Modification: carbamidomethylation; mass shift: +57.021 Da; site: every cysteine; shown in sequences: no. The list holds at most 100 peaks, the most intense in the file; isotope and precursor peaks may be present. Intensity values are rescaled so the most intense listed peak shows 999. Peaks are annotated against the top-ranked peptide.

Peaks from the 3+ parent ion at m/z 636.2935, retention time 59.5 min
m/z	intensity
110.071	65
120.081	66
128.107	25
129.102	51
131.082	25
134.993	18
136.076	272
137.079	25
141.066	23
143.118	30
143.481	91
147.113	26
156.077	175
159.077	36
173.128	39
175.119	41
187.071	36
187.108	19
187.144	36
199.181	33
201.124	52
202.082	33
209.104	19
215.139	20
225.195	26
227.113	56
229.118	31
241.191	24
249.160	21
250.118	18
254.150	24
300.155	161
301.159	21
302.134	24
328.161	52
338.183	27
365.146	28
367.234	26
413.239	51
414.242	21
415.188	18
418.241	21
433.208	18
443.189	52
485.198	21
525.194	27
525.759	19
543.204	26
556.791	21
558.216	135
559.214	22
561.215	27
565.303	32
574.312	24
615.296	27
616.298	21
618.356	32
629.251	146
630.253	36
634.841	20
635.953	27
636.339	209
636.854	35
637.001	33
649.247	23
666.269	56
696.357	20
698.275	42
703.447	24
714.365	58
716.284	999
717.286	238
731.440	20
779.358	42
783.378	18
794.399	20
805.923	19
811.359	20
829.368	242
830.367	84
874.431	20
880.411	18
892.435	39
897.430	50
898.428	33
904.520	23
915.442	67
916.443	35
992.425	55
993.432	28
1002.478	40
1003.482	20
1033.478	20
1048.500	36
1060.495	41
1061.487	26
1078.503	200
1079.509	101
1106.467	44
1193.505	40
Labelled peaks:
H immonium	110.071
Y immonium	136.076
Y immonium 13C	137.079
y1+	156.077
a2+	159.077
LS-CO internal	173.128
b2+	187.071
VS internal	187.108
LS internal	201.124
SN internal	202.082
y2-H2O+	209.104
y2+	227.113
DL internal	229.118
b3+	300.155
b3+ 13C	301.159
SDV internal	302.134
y3+	328.161
SNY internal	365.146
b4+	413.239
b4+ 13C	414.242
y8++	415.188
y4+	443.189
y5+	558.216
y5+ 13C	559.214
b6+	615.296
b6+ 13C	616.298
y6+	629.251
y6+ 13C	630.253
b7-H2O+	696.357
y7-H2O+	698.275
b7+	714.365
y7+	716.284
y7+ 13C	717.286
y8-H2O+	811.359
y8+	829.368
y8+ 13C	830.367
b9-H2O+	897.430
b9-H2O+ 13C	898.428
b9+	915.442
b9+ 13C	916.443
y9+	992.425
y9+ 13C	993.432
b10-H2O+	1060.495
b10+	1078.503
b10+ 13C	1079.509
y10+	1106.467
y11+	1193.505
Top candidate: ADLLSDVSNYISADDTAH (very high)
Chemical formula: C80H123N21O33; Monoisotopic mass: 1905.8592 Da; Precursor mass error: -0.3 ppm; Bonds covered: 15 of 17; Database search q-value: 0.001; Taxon: Caenorhabditis elegans; Measured neutral mass: 1905.859 Da; Cleavage: one end was not made by the enzyme

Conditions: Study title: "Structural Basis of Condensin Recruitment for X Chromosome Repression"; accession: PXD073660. The analysed material came from Caenorhabditis elegans. Recorded for this sample: treatment: BS3 cross-linking; dose: 0.5 mM BS3; extract: in-gel trypsin digest of cross-linked bands. The digestion used trypsin. The instrument used was Orbitrap Ascend.